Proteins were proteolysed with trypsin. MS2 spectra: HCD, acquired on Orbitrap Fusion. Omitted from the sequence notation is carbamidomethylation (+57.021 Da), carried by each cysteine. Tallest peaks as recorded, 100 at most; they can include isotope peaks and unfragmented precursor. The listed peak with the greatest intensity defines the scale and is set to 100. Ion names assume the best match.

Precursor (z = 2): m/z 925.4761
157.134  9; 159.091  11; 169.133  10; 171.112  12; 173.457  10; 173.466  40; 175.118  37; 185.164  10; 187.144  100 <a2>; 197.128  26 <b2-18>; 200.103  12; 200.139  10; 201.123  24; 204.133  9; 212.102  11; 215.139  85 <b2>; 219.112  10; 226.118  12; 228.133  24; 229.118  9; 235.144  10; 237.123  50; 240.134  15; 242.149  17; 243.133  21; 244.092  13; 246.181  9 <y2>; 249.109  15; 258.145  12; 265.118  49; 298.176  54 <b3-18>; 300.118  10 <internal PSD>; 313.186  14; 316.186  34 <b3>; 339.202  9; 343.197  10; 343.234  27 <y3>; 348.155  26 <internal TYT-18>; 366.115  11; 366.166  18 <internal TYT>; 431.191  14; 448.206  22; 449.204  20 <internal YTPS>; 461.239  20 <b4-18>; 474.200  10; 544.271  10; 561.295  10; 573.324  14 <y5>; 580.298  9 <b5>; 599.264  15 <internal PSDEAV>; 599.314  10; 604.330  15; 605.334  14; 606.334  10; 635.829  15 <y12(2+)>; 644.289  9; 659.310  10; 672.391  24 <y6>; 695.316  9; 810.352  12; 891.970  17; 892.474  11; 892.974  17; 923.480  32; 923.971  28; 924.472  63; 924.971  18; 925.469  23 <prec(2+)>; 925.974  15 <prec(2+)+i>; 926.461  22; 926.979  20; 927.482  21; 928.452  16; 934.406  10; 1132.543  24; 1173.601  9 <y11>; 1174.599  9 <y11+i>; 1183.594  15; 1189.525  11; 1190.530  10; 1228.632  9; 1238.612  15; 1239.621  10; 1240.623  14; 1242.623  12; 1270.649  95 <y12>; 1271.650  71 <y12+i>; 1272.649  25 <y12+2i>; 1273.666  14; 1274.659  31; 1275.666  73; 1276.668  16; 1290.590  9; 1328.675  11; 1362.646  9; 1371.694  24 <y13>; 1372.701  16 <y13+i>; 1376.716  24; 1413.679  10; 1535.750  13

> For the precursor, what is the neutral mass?
Using (m/z − 1.00728) × 2, the mass is 1848.938 Da.

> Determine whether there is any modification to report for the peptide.
No, nothing to report.

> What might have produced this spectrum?
TITYTPSDEAVVTEPVK
Est. probability: 0.99

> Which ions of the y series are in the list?
y2, y3, y5, y6, y11, y12 and y13.

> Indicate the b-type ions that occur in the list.
b2, b3 and b5.